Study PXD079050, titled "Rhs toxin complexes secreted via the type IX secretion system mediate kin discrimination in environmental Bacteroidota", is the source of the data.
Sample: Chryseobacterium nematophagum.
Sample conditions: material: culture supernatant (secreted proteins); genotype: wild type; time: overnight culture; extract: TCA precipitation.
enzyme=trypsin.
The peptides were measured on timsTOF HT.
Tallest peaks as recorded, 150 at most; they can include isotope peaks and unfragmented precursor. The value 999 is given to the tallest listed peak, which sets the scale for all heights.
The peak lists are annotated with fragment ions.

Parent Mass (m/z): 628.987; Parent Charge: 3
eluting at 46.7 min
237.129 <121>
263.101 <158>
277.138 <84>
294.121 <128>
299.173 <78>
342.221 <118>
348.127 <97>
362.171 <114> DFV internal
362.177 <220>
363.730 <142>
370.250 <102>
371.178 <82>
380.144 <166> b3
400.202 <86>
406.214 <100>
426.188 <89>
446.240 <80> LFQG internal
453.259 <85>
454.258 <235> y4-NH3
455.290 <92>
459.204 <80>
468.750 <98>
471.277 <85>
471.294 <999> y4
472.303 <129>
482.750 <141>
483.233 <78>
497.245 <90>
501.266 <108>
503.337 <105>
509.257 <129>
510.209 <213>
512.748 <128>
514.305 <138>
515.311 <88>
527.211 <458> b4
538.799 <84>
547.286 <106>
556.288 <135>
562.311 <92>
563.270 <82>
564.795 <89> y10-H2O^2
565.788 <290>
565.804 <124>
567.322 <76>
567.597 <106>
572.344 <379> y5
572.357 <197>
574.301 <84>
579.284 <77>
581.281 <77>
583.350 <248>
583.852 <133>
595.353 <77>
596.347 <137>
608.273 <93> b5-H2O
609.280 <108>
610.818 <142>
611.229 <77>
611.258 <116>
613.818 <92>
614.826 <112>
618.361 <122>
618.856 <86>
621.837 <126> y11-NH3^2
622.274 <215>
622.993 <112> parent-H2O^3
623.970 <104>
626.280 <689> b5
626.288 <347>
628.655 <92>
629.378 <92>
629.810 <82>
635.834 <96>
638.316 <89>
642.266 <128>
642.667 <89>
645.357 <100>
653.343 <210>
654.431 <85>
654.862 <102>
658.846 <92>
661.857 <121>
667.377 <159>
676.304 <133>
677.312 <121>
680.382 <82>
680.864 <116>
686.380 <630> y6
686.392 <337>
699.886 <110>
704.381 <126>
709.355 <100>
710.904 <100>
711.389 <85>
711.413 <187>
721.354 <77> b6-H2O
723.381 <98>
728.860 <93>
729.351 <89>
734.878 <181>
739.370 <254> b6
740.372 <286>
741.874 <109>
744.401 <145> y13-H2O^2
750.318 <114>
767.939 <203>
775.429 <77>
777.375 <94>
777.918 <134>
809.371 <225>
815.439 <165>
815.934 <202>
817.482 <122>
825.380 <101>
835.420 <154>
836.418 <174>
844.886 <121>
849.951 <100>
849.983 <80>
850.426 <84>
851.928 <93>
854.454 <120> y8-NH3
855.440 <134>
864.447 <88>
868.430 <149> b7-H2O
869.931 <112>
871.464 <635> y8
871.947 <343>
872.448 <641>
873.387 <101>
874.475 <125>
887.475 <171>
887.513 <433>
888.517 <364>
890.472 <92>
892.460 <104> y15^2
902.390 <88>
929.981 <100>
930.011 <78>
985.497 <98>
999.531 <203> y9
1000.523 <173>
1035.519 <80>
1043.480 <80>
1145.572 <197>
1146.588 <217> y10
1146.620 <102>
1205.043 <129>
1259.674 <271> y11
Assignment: TYDFVLFQGQNTPVQK (confident)
Molecular formula: C87H129N21O26 | Backbone bonds with an ion: 10 of 15 | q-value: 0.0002 | Precursor neutral mass: 1883.939 Da | Residues whose order the peaks leave open: Y2-D3, G9-Q10, P13-K16